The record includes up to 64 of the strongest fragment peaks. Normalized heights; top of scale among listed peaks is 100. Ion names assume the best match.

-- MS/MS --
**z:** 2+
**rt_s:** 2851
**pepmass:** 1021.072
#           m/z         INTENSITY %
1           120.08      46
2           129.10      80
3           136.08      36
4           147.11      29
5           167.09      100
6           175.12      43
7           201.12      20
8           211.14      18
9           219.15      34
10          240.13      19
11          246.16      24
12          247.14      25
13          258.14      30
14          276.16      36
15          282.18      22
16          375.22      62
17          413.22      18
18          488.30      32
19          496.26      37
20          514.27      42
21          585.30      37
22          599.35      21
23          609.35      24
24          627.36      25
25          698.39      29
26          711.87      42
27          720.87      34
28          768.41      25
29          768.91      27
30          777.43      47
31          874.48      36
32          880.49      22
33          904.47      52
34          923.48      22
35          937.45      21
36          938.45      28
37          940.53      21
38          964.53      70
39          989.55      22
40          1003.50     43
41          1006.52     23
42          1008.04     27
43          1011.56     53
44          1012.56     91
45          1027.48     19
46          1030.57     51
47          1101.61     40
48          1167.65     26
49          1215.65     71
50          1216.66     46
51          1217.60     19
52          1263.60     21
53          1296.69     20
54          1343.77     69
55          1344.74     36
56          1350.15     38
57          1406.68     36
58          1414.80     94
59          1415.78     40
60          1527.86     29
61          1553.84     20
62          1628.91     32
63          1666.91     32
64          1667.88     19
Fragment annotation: y1+ 147.11, y2+ 276.16, y3+ 375.22, y4+ 488.30, y8+ 874.48, y10+ 1030.57, y11+ 1101.61, y12+ 1215.65, y13+ 1343.77, y14+ 1414.80, y15+ 1527.86, y16+ 1628.91, y17++ 880.49, y19++ 964.53, b2+ 211.14, b3+ 282.18, b4+ 413.22, b5+ 514.27, b6+ 627.36, b7+ 698.39, b9+ 940.53, b10+ 1011.56, b12+ 1167.65, b13+ 1296.69, b15++ 720.87, b16+ 1553.84, b16++ 777.43, b17+ 1666.91, y1-H2O+ 129.10, y2-H2O+ 258.14, b5-H2O+ 496.26, b6-H2O+ 609.35, b15-H2O++ 711.87, b16-H2O++ 768.41, b16-NH3++ 768.91, a6+ 599.35, precursor-NH3++ 1012.56, internal SL 201.12, internal PAMTIA 585.30
Top hit: IPAMTIAKNAGVEGSLIVEK
P(correct): 0.99
Modified residues: none; Chemical formula: C90H157N23O28S; Explained intensity: 64%; Taxon: Homo sapiens; Measured neutral mass: 2040.129 Da; Order not shown by the fragments: G11-V12, G14-S15

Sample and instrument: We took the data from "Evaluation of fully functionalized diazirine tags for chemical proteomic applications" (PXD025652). Material from Homo sapiens was analysed. The sample was digested using trypsin. Mass spectrometer: Orbitrap Fusion Lumos. Fragmentation method: HCD.